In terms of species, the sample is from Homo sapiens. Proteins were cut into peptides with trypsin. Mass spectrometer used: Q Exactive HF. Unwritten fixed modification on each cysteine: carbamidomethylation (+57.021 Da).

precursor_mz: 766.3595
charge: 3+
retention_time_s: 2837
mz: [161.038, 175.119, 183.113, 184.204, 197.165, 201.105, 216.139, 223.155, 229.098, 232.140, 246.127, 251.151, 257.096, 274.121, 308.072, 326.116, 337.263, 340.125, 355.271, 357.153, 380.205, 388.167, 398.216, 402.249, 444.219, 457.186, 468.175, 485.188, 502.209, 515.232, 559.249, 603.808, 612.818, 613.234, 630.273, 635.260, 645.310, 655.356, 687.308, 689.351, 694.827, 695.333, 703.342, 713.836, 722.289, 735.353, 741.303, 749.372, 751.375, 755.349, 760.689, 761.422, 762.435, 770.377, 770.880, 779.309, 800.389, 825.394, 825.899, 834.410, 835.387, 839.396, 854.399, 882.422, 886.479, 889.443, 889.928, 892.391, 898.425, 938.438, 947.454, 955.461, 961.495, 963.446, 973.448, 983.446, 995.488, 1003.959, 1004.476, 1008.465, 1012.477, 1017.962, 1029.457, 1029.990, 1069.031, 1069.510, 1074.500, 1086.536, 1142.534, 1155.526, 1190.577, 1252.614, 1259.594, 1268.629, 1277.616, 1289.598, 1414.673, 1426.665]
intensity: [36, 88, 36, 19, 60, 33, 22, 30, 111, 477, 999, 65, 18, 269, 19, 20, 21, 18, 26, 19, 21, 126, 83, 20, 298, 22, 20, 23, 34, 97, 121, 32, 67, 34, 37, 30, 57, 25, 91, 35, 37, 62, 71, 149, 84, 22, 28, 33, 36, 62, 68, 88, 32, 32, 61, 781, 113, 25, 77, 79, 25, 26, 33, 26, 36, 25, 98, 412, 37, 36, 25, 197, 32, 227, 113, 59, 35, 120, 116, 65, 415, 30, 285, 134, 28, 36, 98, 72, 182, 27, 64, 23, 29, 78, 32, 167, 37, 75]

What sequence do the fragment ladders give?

The precursor, m/z 766.3595 with charge state 3+, has neutral mass 2296.057 Da.

Take water plus a proton (19.018) as the start and read the y series from the C-terminus:
y1 175.119: +156.101 = R
y2 232.140: +57.021 = G
y ion 635.260: +403.120 = an open gap
y ion 722.289: +87.029 = S
y ion 779.309: +57.020 = G
y ion 892.391: +113.082 = L/I
y ion 1029.457: +137.066 = H
y ion 1142.534: +113.077 = L/I
y ion 1289.598: +147.064 = F
y ion 1426.665: +137.067 = H
Intact peptide (MH+) less the final y ion: 870.40 = an open gap

b ladder from the N-terminus, baseline proton = 1.007:
b2 274.121: +273.114 = perhaps C(+57.02) + L/I, or S + W (order unknown)
b3 388.167: +114.046 = N
b4 502.209: +114.042 = N
b5 630.273: +128.064 = Q
b ion 1008.465: +378.192 = an open gap
b ion 1155.526: +147.061 = F
b ion 1268.629: +113.103 = L/I

From b 630.273, y 1426.665 and the neutral mass: 241.13 = perhaps L/I + Q (order unknown)

Reading, N- to C-terminus: [273.114]NNQ[241.13]HFLHLGS[403.120]GR (unresolved stretches are given as masses). I and L are not distinguished.

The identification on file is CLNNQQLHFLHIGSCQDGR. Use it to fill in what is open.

- C(+57.02)L: calculated 273.115, observed 273.114
- QL: calculated 241.143, observed 241.13
- C(+57.02)QD: calculated 403.116, observed 403.120
The whole peptide comes to 2296.059 Da, against 2296.057 measured.

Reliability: almost certain
Peaks accounted for:
246.127	a2
779.309	y7
232.140	y2
1012.477	y17^2
892.391	y8
1029.457	y9
274.121	b2
955.461	y16^2
1142.534	y10
1289.598	y11
713.836	y12^2
388.167	b3
1003.959	y17-NH3^2
889.928	y15-NH3^2
515.232	y9^2
175.119	y1
722.289	y6
398.216	int LHF
834.410	y14^2
1268.629	b10
825.899	y14-NH3^2
1426.665	y12
703.342	b11^2
760.689	prec-NH3^3
251.151	int LH
1008.465	b8
695.333	b11-NH3^2 iso1
645.310	y11^2
630.273	b5
898.425	y15^2
694.827	b11-NH3^2
751.375	b12-NH3^2
502.209	b4
613.234	b5-NH3
854.399	b7-NH3
770.377	y13^2
635.260	y5
223.155	int LH-CO
741.303	b6-NH3
1069.031	y18^2
1155.526	b9
889.443	y15-H2O^2
825.394	y14-H2O^2
485.188	b4-NH3
357.153	int NNQ